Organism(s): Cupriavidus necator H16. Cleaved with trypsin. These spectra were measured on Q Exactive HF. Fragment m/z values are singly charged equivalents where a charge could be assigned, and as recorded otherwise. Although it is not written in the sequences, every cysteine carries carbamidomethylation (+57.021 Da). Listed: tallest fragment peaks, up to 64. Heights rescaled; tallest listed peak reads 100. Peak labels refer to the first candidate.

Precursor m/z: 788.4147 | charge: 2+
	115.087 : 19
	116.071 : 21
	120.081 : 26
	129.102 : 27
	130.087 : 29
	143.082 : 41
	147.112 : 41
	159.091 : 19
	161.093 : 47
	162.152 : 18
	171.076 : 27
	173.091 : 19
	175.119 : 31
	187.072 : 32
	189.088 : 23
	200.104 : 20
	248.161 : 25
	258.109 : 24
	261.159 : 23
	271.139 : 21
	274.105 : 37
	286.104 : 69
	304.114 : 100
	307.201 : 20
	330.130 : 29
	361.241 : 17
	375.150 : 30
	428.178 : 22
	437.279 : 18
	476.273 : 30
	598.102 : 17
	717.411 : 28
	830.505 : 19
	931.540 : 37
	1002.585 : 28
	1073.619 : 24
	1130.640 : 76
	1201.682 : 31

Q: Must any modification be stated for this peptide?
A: No reportable modification.

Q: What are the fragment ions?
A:
147.112  y1 +K
248.161  y2 +T
361.241  y3 +L
476.273  y4 +D
717.411  y6 +LQ
830.505  y7 +L
931.540  y8 +T
1002.585  y9 +A
1073.619  y10 +A
1130.640  y11 +G
1201.682  y12 +A
189.088  b2 +TS
304.114  b3 +D
375.150  b4 +A
129.102  y1-H2O
130.087  y1-NH3
171.076  b2-H2O
286.104  b3-H2O
428.178  b5-H2O
161.093  a2
115.087  internal AA-CO
143.082  internal AA
173.091  internal AT
187.072  internal DA
200.104  internal AAG
258.109  internal DAA
271.139  internal AAGA
274.105  internal SDA

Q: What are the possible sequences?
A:
1. TSDAAGAATLLQDLTK (99%)

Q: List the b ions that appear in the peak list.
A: b2, b3 and b4.

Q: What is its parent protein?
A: O-linked N-acetylglucosamine transferase OGT (H16_A0376, Q0KEP5), residues 226 to 241.

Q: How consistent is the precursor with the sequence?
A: That is an error of -0.2 ppm, since the calculated m/z is 788.4149.